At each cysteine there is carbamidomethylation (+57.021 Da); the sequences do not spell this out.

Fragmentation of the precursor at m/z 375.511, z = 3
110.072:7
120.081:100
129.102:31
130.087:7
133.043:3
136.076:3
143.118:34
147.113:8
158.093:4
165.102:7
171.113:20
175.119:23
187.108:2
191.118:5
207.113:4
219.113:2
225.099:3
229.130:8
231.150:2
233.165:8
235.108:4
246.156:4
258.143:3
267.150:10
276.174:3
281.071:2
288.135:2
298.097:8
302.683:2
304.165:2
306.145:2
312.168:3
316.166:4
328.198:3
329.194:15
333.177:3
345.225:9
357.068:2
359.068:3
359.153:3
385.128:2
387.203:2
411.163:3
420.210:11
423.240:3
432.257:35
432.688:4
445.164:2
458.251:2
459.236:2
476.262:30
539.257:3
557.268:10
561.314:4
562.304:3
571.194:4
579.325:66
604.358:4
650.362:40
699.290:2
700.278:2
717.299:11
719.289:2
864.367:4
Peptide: LFFCHSGEK
How sure: confident
Other contenders: nothing close
Molecular formula: C51H73N13O14S
Calculated monoisotopic mass: 1123.5121 Da
Intensity explained: 37%
Bond coverage: 6 of 8
Precursor neutral mass: 1123.511 Da
Order taken from the database: L1-F2, G7-E8
Fragment ions:
ion	m/z
y1	147.11
y3	333.18
y4	420.21
y5	557.27
y6	717.30
y6^2	359.15
y7	864.37
y7^2	432.69
y1-H2O	129.10
y1-NH3	130.09
y2-H2O	258.14
y5-H2O	539.26
y6-H2O	699.29
y6-NH3	700.28
a2	233.17
int. CHS	385.13
int. HSGE	411.16
int. FCH	445.16
H immonium	110.07
F immonium	120.08
C(cam) immonium	133.04

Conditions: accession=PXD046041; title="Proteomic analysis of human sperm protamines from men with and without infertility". The origin of the sample is Homo sapiens. The sample: material: sperm; extract: acid-extracted protamines, gel bands of protamine 1 and 2. Digestion was done with trypsin. MS instrument: Orbitrap Fusion Lumos.